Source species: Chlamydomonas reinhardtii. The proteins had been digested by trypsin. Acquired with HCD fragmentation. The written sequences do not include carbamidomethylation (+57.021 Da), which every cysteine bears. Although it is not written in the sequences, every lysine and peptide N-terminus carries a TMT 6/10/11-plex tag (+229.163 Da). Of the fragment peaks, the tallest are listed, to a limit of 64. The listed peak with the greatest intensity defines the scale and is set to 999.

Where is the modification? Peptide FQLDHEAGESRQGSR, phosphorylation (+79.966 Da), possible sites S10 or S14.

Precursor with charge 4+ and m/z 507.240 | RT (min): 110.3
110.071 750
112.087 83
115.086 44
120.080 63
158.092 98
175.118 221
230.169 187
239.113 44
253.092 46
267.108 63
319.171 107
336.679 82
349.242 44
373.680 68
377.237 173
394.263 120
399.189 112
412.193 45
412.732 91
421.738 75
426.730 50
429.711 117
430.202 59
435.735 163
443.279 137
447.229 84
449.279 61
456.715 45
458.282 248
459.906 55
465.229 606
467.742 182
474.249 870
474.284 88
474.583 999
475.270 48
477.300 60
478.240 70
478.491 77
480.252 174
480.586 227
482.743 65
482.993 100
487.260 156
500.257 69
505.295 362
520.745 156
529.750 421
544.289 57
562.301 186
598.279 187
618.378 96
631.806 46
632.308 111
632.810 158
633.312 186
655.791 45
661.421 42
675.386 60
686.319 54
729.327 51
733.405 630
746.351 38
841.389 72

ion(s): y3 at 319.171 and y4 at 447.229 | fits: S10 | does not fit: S14. The site turns out to be S10: FQLDHEAGES[Phospho]RQGSR.

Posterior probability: 99%
Labelled peaks:
175.118,y1
319.171,y3
447.229,y4
377.237,b1
505.295,b2
618.378,b3
733.405,b4
435.735,b5 2+
500.257,b6 2+
158.092,y1-NH3
430.202,y4-NH3
336.679,y6-H3PO4 2+
429.711,y8-H3PO4 2+
465.229,y9-H3PO4 2+
529.750,y10-H3PO4 2+
598.279,y11-H3PO4 2+
655.791,y12-H3PO4 2+
426.730,b5-H2O 2+
349.242,a1
477.300,a2
482.743,precursor-H3PO4 4+
239.113,internal HE-CO
253.092,internal DH
267.108,internal HE
110.071,imm(H)
112.087,imm(R-NH3)
120.080,imm(F)
230.169,tag ion
482.993,precursor-H3PO4 4+ isotope